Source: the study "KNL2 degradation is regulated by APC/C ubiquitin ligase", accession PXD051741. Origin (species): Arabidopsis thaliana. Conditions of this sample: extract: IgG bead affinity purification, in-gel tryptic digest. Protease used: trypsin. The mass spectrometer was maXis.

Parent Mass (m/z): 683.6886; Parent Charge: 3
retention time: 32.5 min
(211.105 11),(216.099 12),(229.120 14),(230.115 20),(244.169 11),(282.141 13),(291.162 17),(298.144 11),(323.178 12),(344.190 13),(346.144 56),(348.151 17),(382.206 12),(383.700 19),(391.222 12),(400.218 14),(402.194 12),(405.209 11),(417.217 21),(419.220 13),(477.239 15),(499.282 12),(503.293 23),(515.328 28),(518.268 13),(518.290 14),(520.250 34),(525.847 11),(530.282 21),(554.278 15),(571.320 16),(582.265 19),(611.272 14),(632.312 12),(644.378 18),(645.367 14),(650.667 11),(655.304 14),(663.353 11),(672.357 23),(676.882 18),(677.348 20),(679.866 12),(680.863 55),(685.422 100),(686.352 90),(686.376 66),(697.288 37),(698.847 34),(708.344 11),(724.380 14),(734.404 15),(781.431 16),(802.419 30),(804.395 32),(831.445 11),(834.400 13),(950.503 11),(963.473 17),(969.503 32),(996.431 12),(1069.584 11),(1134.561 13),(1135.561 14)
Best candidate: VMDVHDGKVVSTHEQVLR (confidence 0.90)
PTMs: none | Elemental formula: C87H145N27O28S | Precursor mass error: -1.6 ppm | Intensity explained: 22% | Cleavages seen: 8 of 17
Explained peaks: b3 (346.144) | y6++ (391.222) | y4 (515.328) | a5 (554.278) | b5 (582.265) | y5 (644.378) | y17+++ (650.667) | y12++ (676.882) | b6 (697.288) | y13++ (734.404) | y6 (781.431) | b9-H2O (963.473) | y8 (969.503)